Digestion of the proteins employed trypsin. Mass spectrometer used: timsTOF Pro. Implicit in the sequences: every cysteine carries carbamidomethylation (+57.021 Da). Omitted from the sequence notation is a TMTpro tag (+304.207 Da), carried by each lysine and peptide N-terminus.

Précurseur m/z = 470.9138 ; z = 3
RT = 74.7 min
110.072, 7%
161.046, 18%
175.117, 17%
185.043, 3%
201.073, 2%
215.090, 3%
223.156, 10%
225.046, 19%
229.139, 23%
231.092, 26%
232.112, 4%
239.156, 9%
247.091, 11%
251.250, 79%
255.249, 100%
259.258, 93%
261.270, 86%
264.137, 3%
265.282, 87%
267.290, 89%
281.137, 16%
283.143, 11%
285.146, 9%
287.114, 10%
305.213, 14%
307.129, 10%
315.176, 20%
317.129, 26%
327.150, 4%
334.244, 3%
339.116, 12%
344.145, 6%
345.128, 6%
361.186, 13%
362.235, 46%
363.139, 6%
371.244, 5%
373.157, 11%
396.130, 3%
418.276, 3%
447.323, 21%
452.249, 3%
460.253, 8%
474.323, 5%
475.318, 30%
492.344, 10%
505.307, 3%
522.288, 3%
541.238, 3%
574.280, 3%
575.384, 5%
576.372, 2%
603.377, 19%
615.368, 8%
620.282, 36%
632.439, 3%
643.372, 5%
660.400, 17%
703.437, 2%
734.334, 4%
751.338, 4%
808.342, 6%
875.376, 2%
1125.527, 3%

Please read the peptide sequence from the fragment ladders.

With m/z 470.9138 and charge 3+, the precursor has a neutral mass of 1409.720 Da.

y series, read from the C-terminus, starting from water plus a proton (19.018):
y1 175.117: +156.099 = R
y? 361.186: +186.069 = a gap that fits W, or A + D, or E + G (order open)
y? 460.253: +99.067 = V
y? 620.282: +160.029 = C(+57.02)
y? 808.342: +188.060 = a gap that fits G + M, or S + T (order open)
Subtract the last y ion from the whole peptide (MH+): 602.38 = a gap, not read here

Take a proton (1.007) as the start and read the b series from the N-terminus:
b1 362.235: +361.228 = G with the terminal +304.21
b2 475.318: +113.083 = L/I
b3 603.377: +128.059 = Q
b4 660.400: +57.023 = G

From b 660.400, y 620.282 and the neutral mass: 131.05 = M

That gives GLQGMCV[186.069 Da]R; these steps do not settle the rest. Each L may be isoleucine.

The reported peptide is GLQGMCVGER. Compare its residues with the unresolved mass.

186.069: GE, 186.064 by calculation
Peptide mass: 1409.708 Da (calculated).

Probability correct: 0.90
Annotation:
175.12	y1
361.19	y3
460.25	y4
620.28	y5
808.34	y7
362.24	b1
475.32	b2
603.38	b3
660.40	b4
643.37	b4-NH3
334.24	a1
447.32	a2
575.38	a3
305.21	tag ion